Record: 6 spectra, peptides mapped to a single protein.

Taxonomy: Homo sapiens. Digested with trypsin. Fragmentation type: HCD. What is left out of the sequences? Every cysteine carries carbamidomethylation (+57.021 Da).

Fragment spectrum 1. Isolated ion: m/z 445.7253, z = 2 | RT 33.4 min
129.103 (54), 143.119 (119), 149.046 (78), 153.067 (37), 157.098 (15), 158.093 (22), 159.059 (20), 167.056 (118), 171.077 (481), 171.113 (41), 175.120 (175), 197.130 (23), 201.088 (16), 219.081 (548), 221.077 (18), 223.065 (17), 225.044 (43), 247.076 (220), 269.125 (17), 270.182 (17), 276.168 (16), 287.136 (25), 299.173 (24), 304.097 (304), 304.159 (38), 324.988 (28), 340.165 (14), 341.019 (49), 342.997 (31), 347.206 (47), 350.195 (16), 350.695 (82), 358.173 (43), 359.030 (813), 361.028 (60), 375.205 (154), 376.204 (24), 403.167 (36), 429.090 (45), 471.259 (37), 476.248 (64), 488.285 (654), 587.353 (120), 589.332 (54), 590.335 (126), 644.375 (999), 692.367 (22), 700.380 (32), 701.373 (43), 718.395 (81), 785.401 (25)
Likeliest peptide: N(+0.98)MGVIAER
Confidence: firm
Fragment matches: 175.120: y_1+; 304.159: y_2+; 488.285: y_4+; 587.353: y_5+; 644.375: y_6+; 247.076: b_2+; 304.097: b_3+; 403.167: b_4+; 158.093: y_1-NH3+; 287.136: y_2-NH3+; 358.173: y_3-NH3+; 471.259: y_4-NH3+; 219.081: a_2+; 129.103: GV-CO internal; 157.098: GV internal; 201.088: AE internal; 270.182: GVI internal

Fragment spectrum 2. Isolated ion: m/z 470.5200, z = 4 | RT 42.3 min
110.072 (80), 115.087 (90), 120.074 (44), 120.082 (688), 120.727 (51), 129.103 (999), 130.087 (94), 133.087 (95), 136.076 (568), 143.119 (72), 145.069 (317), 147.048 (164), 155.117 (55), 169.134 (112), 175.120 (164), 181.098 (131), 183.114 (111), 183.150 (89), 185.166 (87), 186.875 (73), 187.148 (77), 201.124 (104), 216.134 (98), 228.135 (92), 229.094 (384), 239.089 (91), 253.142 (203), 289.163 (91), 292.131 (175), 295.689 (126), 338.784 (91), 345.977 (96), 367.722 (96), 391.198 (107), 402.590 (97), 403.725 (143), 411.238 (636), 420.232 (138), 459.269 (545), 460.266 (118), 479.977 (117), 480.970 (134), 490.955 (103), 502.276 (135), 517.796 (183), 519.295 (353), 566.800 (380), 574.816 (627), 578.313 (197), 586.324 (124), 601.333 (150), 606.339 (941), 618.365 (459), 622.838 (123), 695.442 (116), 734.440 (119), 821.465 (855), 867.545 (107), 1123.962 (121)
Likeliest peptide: VKYQVINNVSKFGINR
Confidence: firm
Fragment matches: 175.120: y_1+; 289.163: y_2+; 459.269: y_4+; 606.339: y_5+; 734.440: y_6+; 367.722: y_6++; 821.465: y_7+; 411.238: y_7++; 517.796: y_9++; 574.816: y_10++; 519.295: b_4+; 618.365: b_5+; 601.333: b_5-NH3+; 216.134: SK internal; 228.135: QV internal; 229.094: NN internal; 292.131: YQ internal; 391.198: YQV internal; 120.082: imm F; 136.076: imm Y

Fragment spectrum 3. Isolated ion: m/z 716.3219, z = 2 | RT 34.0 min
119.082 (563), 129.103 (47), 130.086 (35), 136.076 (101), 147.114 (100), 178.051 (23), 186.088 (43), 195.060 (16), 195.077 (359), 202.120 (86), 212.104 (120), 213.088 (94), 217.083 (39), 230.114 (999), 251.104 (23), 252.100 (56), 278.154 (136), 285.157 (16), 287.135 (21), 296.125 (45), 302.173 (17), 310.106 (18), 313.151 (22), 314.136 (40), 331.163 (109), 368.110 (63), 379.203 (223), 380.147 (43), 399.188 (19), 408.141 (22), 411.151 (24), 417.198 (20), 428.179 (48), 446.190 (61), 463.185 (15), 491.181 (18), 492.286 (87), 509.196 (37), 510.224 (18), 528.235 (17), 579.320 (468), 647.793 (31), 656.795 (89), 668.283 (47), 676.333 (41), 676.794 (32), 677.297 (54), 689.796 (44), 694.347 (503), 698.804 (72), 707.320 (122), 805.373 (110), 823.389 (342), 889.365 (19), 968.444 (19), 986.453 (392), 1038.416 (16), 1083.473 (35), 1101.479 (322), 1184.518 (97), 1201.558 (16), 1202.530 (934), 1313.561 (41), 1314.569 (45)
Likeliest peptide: TQTDYEN(+0.98)SLTMK
Confidence: firm
Fragment matches: 147.114: y_1+; 278.154: y_2+; 379.203: y_3+; 492.286: y_4+; 579.320: y_5+; 694.347: y_6+; 823.389: y_7+; 986.453: y_8+; 1101.479: y_9+; 1202.530: y_10+; 230.114: b_2+; 331.163: b_3+; 446.190: b_4+; 129.103: y_1-H2O+; 130.086: y_1-NH3+; 676.333: y_6-H2O+; 805.373: y_7-H2O+; 968.444: y_8-H2O+; 1083.473: y_9-H2O+; 1184.518: y_10-H2O+; 1313.561: y_11-NH3+; 656.795: y_11-H2O++; 212.104: b_2-H2O+; 213.088: b_2-NH3+; 313.151: b_3-H2O+; 314.136: b_3-NH3+; 428.179: b_4-H2O+; 202.120: a_2+; 707.320: parent-H2O++; 217.083: TD internal; 302.173: SLT internal; 380.147: TDY internal; 408.141: DYE internal; 417.198: N(+0.98)SLT internal; 136.076: imm Y; 1314.569: y_11-NH3+ M+1

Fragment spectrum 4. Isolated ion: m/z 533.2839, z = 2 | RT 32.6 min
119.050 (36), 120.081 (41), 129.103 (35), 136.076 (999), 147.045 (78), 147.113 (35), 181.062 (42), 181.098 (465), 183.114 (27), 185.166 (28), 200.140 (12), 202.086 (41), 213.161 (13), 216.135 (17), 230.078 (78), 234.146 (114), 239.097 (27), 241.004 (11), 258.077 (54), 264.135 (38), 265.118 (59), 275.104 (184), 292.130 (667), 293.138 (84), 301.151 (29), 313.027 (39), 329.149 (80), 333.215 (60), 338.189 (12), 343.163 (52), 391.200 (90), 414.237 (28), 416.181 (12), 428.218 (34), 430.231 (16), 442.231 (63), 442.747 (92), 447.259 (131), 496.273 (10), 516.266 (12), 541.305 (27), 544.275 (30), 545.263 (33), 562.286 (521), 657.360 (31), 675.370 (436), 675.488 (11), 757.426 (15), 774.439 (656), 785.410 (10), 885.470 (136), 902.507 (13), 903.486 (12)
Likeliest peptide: YQVIN(+0.98)NVSK
Confidence: firm
Fragment matches: 147.113: y_1+; 234.146: y_2+; 333.215: y_3+; 447.259: y_4+; 562.286: y_5+; 675.370: y_6+; 338.189: y_6++; 774.439: y_7+; 292.130: b_2+; 391.200: b_3+; 129.103: y_1-H2O+; 216.135: y_2-H2O+; 430.231: y_4-NH3+; 544.275: y_5-H2O+; 545.263: y_5-NH3+; 657.360: y_6-H2O+; 885.470: y_8-NH3+; 442.747: y_8-H2O++; 275.104: b_2-NH3+; 264.135: a_2+; 185.166: VI-CO internal; 213.161: VI internal; 230.078: N(+0.98)N internal; 301.151: NVS internal; 329.149: N(+0.98)NV internal; 343.163: IN(+0.98)N internal; 416.181: N(+0.98)NVS internal; 442.231: VIN(+0.98)N internal; 136.076: imm Y

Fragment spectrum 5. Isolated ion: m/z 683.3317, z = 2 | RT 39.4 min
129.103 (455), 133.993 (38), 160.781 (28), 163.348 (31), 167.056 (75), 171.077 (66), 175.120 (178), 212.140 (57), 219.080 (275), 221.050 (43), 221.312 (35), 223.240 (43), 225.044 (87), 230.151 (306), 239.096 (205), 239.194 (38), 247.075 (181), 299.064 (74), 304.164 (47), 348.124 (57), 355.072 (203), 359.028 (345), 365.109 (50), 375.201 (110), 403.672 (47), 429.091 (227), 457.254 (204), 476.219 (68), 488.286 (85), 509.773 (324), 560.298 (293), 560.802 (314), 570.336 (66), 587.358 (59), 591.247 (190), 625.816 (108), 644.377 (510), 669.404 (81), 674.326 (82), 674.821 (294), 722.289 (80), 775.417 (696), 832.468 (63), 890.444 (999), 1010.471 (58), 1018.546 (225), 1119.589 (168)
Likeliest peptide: DMTKN(+0.98)MGVIAER
Confidence: firm
Fragment matches: 175.120: y_1+; 304.164: y_2+; 375.201: y_3+; 488.286: y_4+; 587.358: y_5+; 644.377: y_6+; 775.417: y_7+; 890.444: y_8+; 1018.546: y_9+; 509.773: y_9++; 1119.589: y_10+; 560.298: y_10++; 625.816: y_11++; 247.075: b_2+; 348.124: b_3+; 476.219: b_4+; 591.247: b_5+; 722.289: b_6+; 219.080: a_2+; 674.326: parent-H2O++; 674.821: parent-NH3++; 212.140: TK-H2O internal; 230.151: TK internal; 560.802: y_10++ M+1

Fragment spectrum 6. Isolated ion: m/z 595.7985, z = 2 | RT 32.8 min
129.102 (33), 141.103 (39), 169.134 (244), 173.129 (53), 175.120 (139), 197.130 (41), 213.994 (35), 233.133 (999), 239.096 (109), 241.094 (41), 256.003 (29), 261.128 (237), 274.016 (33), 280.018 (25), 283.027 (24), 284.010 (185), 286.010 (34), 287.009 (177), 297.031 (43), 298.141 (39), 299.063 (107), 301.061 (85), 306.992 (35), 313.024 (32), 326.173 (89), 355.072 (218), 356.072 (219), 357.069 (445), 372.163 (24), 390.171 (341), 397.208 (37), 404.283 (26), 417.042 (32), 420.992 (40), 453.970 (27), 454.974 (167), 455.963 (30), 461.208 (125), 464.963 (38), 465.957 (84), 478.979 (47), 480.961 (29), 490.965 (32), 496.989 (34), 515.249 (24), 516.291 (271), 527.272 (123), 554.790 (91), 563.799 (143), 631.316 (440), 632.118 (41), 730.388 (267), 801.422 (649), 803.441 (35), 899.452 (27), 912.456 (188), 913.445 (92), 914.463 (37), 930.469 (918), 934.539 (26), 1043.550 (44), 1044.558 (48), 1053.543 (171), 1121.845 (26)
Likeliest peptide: M(+15.99)IEAVDNNLR
Confidence: firm
Fragment matches: 175.120: y_1+; 516.291: y_4+; 631.316: y_5+; 730.388: y_6+; 801.422: y_7+; 930.469: y_8+; 1043.550: y_9+; 261.128: b_2+; 390.171: b_3+; 461.208: b_4+; 912.456: y_8-H2O+; 913.445: y_8-NH3+; 197.130: b_2-CH4SO+; 326.173: b_3-CH4SO+; 372.163: b_3-H2O+; 397.208: b_4-CH4SO+; 233.133: a_2+; 563.799: parent-CH4SO++; 1044.558: y_9+ M+1

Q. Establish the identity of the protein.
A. Anoctamin-6 (ANO6, Q4KMQ2).

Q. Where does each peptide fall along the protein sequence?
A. VKYQVINNVSKFGINR (219-234), YQVINNVSK (221-229), TQTDYENSLTMK (542-553), DMTKNMGVIAER (885-896), NMGVIAER (889-896), MIEAVDNNLR (897-906).

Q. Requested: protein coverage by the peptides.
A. Coverage 5% (50/910 residues).